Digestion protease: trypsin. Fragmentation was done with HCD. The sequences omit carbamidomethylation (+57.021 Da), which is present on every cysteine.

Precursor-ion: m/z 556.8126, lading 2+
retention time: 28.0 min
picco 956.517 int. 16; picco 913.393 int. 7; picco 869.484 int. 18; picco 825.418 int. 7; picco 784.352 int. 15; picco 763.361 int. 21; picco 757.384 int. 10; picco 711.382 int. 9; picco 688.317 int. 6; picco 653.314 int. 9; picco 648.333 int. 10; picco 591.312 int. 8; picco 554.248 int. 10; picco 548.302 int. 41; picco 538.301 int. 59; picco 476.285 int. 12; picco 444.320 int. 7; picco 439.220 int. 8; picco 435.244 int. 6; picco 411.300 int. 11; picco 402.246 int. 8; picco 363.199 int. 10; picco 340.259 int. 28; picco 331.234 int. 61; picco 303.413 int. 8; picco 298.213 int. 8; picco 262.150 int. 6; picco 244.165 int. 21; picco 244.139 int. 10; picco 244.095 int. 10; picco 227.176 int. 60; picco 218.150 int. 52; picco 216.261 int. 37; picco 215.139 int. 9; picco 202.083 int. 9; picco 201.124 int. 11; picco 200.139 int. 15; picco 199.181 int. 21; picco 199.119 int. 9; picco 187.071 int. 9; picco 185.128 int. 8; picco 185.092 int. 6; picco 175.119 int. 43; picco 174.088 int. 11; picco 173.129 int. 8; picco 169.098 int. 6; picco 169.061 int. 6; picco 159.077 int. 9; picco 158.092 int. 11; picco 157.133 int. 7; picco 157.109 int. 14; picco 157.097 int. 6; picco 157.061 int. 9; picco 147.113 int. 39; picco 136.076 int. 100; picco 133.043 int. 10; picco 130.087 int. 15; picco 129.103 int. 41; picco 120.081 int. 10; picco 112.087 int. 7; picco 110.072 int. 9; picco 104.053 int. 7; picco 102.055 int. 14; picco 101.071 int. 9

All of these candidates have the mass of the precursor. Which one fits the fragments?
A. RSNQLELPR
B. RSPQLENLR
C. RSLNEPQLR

Choose B, RSPQLENLR.

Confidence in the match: 99%
Ions assigned:
ion	m/z
y1	175.12
y3	402.25
y7	869.48
y7^2	435.24
y8	956.52
b2	244.14
b6	711.38
b7	825.42
y1-18	157.11
y1-17	158.09
precursor-17^2	548.30
imm. Q	101.07
imm. E	102.06
imm. R-17	112.09
Probable co-eluting peptide: NSEMVDYEK (2+), giving y1 147.11, b2 202.08, y3 439.22, y4 554.25, y5 653.31, y6 784.35, y7 913.39